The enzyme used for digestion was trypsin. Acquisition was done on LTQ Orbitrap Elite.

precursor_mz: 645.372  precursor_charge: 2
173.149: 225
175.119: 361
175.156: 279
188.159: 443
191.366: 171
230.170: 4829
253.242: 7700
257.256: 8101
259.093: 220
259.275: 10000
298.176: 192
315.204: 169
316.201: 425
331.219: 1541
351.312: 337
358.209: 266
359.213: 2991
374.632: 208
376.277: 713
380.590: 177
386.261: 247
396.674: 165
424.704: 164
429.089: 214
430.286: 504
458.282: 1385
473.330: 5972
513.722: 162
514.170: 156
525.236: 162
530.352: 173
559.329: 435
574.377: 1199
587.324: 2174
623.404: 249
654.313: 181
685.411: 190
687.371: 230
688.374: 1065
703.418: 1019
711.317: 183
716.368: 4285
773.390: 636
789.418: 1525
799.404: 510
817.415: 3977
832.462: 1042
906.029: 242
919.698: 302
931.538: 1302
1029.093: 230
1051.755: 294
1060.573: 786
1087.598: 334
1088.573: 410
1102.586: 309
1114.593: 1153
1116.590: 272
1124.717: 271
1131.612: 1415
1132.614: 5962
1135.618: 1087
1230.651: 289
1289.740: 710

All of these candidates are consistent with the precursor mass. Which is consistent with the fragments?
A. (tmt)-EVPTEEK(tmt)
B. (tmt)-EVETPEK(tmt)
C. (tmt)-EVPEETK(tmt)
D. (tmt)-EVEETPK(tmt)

D
Matched b and y ions stand at 5 for A, 8 for B, 5 for C and 11 for D.

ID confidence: very high, 99%
Peak annotations: 376.277 is y1; 473.330 is y2; 574.377 is y3; 703.418 is y4; 832.462 is y5; 931.538 is y6; 359.213 is b1; 458.282 is b2; 587.324 is b3; 716.368 is b4; 817.415 is b5; 685.411 is y4-H2O; 799.404 is b5-H2O; 331.219 is a1; 430.286 is a2; 559.329 is a3; 688.374 is a4; 789.418 is a5; 1289.740 is precursor; 230.170 is intact tag